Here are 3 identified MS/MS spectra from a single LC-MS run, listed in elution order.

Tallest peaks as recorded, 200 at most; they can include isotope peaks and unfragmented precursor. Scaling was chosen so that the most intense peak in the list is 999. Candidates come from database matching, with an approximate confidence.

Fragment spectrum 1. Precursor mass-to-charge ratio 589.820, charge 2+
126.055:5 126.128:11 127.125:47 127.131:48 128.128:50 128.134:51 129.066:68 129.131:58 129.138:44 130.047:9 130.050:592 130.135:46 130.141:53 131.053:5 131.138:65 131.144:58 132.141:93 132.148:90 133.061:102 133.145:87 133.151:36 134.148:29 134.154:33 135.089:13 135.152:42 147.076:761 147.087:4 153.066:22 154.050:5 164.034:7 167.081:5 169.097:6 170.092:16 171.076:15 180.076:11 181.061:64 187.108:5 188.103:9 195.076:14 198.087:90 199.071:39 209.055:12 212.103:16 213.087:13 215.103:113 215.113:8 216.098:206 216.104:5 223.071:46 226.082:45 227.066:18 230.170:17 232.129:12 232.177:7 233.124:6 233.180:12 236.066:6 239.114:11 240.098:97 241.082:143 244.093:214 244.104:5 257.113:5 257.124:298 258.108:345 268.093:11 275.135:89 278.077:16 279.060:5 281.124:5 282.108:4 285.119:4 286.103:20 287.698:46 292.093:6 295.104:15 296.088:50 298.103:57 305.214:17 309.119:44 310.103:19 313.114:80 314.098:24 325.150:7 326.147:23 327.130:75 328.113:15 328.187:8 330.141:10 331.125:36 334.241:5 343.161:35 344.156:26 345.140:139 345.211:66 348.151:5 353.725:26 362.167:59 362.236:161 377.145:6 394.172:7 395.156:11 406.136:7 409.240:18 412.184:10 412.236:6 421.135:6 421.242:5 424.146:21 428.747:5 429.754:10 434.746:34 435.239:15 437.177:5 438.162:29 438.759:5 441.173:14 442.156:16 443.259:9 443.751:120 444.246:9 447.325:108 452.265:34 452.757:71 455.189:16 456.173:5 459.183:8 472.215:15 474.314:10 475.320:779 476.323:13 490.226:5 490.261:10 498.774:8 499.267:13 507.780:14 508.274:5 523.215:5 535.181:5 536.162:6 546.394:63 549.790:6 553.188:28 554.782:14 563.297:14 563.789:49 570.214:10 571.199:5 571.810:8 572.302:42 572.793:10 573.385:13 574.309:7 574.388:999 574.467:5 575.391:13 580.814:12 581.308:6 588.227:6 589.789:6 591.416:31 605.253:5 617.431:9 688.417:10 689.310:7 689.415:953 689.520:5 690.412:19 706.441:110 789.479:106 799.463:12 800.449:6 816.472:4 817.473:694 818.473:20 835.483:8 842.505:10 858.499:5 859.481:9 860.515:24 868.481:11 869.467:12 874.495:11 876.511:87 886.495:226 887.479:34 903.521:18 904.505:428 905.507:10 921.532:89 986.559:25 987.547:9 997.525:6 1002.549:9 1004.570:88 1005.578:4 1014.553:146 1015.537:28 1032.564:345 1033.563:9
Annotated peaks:
126.128 tag reporter
127.125 tag reporter
127.131 tag reporter
128.128 tag reporter
128.134 tag reporter
129.066 y_1-H2O
129.131 tag reporter
129.138 tag reporter
130.135 tag reporter
130.141 tag reporter
131.138 tag reporter
131.144 tag reporter
132.141 tag reporter
132.148 tag reporter
133.145 tag reporter
133.151 tag reporter
134.148 tag reporter
134.154 tag reporter
135.152 tag reporter
147.076 y_1
187.108 internal VD-CO
188.103 internal QS-CO
198.087 internal QS-H2O
215.103 internal VD
216.098 internal QS
216.104 internal VD isotope
244.093 internal DQ
257.124 y_2-H2O
258.108 y_2-NH3
275.135 y_2
305.214 whole tag
313.114 internal DQS-H2O
328.187 internal IVD
331.125 internal DQS
334.241 a_1
343.161 internal VDQ
344.156 y_3-H2O
345.140 y_3-NH3
362.167 y_3
362.236 b_1
447.325 a_2
459.183 internal DQSQ
472.215 y_4-H2O
475.320 b_2
476.323 b_2 isotope
490.226 y_4
546.394 a_3
574.388 b_3
575.391 b_3 isotope
580.814 precursor-H2O 2+
581.308 precursor-NH3 2+
605.253 y_5
689.415 b_4
690.412 b_4 isotope
789.479 a_5
799.463 b_5-H2O
800.449 b_5-NH3
817.473 b_5
818.473 b_5 isotope
876.511 a_6
886.495 b_6-H2O
887.479 b_6-NH3
904.505 b_6
905.507 b_6 isotope
1004.570 a_7
1005.578 a_7 isotope
1014.553 b_7-H2O
1015.537 b_7-NH3
1032.564 b_7
1033.563 b_7 isotope
Candidate: [TMTpro]-GIVDQSQQ [99%]
Modified residues: a TMTpro tag on the N-terminus | Bond coverage: 7 of 7 | Protein match: 14-3-3 protein zeta/delta (Ywhaz, P63101) | Location: 140-147 | Cleavage: one end was not made by the enzyme

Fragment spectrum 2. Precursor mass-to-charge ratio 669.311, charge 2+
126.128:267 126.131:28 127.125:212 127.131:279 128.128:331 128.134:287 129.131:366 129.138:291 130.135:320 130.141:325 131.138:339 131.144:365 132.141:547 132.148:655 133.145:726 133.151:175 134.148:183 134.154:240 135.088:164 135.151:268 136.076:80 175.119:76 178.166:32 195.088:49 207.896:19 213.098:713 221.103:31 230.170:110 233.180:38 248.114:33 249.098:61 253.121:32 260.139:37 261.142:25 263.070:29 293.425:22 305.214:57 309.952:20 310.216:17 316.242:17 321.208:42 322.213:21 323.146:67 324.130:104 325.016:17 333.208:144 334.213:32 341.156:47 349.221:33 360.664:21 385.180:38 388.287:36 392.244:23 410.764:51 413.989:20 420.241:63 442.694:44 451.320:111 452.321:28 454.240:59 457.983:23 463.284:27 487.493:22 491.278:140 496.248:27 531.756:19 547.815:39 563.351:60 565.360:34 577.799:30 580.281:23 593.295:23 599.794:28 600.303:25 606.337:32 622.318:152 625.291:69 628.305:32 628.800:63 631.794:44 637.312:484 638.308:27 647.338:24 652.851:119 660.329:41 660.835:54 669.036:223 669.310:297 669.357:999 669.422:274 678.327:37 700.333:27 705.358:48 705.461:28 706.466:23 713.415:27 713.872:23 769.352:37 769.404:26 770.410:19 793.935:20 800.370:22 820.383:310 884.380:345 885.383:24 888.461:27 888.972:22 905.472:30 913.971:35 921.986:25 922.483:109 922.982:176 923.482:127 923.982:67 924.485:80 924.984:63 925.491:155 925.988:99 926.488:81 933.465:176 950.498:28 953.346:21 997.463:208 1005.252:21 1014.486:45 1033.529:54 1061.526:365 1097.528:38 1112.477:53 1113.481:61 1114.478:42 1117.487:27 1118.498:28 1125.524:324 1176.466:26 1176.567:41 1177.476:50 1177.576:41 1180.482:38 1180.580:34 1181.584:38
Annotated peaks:
126.128 tag reporter
126.131 tag reporter
127.125 tag reporter
127.131 tag reporter
128.128 tag reporter
128.134 tag reporter
129.131 tag reporter
129.138 tag reporter
130.135 tag reporter
130.141 tag reporter
131.138 tag reporter
131.144 tag reporter
132.141 tag reporter
132.148 tag reporter
133.145 tag reporter
133.151 tag reporter
134.148 tag reporter
134.154 tag reporter
135.151 tag reporter
195.088 y_2-H2O
213.098 y_2
305.214 whole tag
323.146 y_3-H2O
324.130 y_3-NH3
341.156 y_3
454.240 y_4
463.284 a_2
491.278 b_2
622.318 b_3
631.794 b_8 2+
637.312 precursor-CH4SO 2+
669.310 precursor 2+
705.358 b_4-CH4SO
769.352 b_4
820.383 b_5-CH4SO
884.380 b_5
885.383 b_5 isotope
933.465 b_6-CH4SO
997.463 b_6
1061.526 b_7-CH4SO
1097.528 a_7
1125.524 b_7
Candidate: [TMTpro]-GEMM[Oxidation]DLQHG [98%]
Modified residues: a TMTpro tag on the N-terminus and oxidation on M4 | Bond coverage: 7 of 8 | Cleavage: one end was not made by the enzyme

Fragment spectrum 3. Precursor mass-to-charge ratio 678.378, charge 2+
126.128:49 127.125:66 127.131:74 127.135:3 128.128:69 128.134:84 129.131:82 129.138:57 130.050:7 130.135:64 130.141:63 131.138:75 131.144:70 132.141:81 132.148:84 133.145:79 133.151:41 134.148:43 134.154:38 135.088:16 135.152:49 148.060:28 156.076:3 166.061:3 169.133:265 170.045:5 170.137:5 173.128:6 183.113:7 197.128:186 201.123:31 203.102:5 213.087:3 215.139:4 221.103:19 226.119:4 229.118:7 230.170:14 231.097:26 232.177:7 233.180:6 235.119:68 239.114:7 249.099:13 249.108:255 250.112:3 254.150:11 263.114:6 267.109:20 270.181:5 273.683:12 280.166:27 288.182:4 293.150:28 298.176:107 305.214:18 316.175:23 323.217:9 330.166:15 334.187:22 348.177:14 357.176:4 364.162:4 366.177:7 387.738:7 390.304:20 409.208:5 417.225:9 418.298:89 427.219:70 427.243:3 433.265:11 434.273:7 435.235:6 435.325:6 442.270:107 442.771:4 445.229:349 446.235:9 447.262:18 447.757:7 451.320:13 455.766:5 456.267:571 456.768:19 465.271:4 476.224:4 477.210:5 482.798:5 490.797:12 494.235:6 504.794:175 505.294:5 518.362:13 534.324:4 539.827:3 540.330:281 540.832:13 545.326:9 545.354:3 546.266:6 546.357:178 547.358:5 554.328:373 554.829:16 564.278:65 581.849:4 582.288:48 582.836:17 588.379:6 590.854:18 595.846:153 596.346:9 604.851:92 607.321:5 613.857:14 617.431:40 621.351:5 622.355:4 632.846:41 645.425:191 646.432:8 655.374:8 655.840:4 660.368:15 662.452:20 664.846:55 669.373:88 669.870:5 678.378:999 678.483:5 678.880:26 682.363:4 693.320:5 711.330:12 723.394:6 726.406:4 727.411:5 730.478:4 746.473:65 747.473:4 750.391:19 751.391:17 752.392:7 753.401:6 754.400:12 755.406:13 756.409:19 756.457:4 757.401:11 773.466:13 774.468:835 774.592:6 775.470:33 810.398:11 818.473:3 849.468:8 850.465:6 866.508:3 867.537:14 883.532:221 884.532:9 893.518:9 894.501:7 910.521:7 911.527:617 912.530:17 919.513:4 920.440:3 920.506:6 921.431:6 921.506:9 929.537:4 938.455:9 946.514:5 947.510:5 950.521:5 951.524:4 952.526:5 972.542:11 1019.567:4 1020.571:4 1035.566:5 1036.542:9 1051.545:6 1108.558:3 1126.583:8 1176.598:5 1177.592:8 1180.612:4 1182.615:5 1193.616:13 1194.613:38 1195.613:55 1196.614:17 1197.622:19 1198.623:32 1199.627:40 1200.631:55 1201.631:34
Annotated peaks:
126.128 tag reporter
127.125 tag reporter
127.131 tag reporter
127.135 tag reporter
128.128 tag reporter
128.134 tag reporter
129.131 tag reporter
129.138 tag reporter
130.050 y_1-H2O
130.135 tag reporter
130.141 tag reporter
131.138 tag reporter
131.144 tag reporter
132.141 tag reporter
132.148 tag reporter
133.145 tag reporter
133.151 tag reporter
134.148 tag reporter
134.154 tag reporter
135.152 tag reporter
148.060 y_1
169.133 internal PV-CO
170.137 internal PV-CO isotope
173.128 internal VT-CO
183.113 internal VT-H2O
197.128 internal PV
201.123 internal VT
229.118 internal VE
231.097 y_2-H2O
235.119 internal HP
239.114 internal EH-CO
249.099 internal EH-H2O
249.108 y_2
250.112 y_2 isotope
267.109 internal EH
280.166 internal PVT-H2O
298.176 internal PVT
305.214 whole tag
330.166 y_3-H2O
334.187 internal HPV
348.177 y_3
357.176 internal QVE
364.162 internal EHP
366.177 internal VEH
390.304 a_1
418.298 b_1
427.219 y_4-H2O
435.235 internal HPVT
445.229 y_4
446.235 y_4 isotope
447.262 b_5-H2O 2+
447.757 b_5-NH3 2+
456.267 b_5 2+
456.768 b_5 2+ isotope
494.235 internal QVEH
504.794 b_6 2+
505.294 b_6 2+ isotope
518.362 a_2
545.326 b_7-H2O 2+
546.357 b_2
547.358 b_2 isotope
554.328 b_7 2+
554.829 b_7 2+ isotope
564.278 y_5-H2O
582.288 y_5
595.846 b_8-H2O 2+
596.346 b_8-H2O 2+ isotope
604.851 b_8 2+
617.431 a_3
645.425 b_3
646.432 b_3 isotope
669.373 precursor-H2O 2+
669.870 precursor-H2O 2+ isotope
678.378 precursor 2+
678.880 precursor 2+ isotope
693.320 y_6-H2O
711.330 y_6
746.473 a_4
747.473 a_4 isotope
756.457 b_4-H2O
774.468 b_4
775.470 b_4 isotope
810.398 y_7
883.532 a_5
884.532 a_5 isotope
893.518 b_5-H2O
894.501 b_5-NH3
911.527 b_5
912.530 b_5 isotope
920.440 y_8-H2O
921.431 y_8-NH3
938.455 y_8
Candidate: [TMTpro]-LQVEHPVTE [99%]
Modified residues: a TMTpro tag on the N-terminus | Bond coverage: 8 of 8 | Cleavage: one end was not made by the enzyme

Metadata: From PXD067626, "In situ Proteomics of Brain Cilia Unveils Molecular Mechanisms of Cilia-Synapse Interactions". Organism: Mus musculus. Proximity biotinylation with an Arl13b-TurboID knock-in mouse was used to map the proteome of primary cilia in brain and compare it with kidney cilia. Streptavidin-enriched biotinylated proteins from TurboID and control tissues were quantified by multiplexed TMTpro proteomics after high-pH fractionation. The sample: extract: streptavidin-enriched biotinylated proteins; fraction: fraction 2. For digestion, trypsin was used. The experiment used HCD for fragmentation.